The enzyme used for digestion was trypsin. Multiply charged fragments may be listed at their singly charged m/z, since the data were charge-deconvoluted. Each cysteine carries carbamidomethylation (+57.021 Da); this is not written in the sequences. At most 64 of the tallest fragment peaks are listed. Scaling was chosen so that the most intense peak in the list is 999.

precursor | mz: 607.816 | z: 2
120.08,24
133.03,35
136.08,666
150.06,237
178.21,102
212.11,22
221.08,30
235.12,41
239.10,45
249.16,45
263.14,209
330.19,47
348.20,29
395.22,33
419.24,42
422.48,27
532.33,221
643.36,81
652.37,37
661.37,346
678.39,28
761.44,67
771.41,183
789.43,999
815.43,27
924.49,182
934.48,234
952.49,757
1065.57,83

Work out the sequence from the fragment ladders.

The precursor, m/z 607.816 with charge state 2+, has neutral mass 1213.617 Da.

b series | from N-terminus | start H+ (1.007):
b2 235.12: +234.11 = a gap (could be A + Y, or F + S, or H + P, in either order)
b3 348.20: +113.08 = L/I
b4 419.24: +71.04 = A
b5 532.33: +113.09 = L/I
b6 661.37: +129.04 = E
b7 789.43: +128.06 = Q
b8 952.49: +163.06 = Y
b9 1065.57: +113.08 = L/I
How far from the last b ion to MH+ minus water? 131.04 = M

The steps fix {234.11}LALEQYLM, where a mass stands for residues that they leave open. Each L may be isoleucine.

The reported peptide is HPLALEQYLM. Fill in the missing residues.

- HP: calculated 234.112, observed 234.11
Peptide mass: 1213.617 Da (calculated).

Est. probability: 0.99
Matched peaks:
ion	m/z
imm. Y	136.08
y1	150.06
b2	235.12
y2	263.14
b3-18	330.19
b3	348.20
b7(2+)	395.22
b4	419.24
b5	532.33
b6-18	643.36
int(PLALEQ)	652.37
b6	661.37
b7-18	771.41
b7	789.43
a8	924.49
b8-18	934.48
b8	952.49
b9	1065.57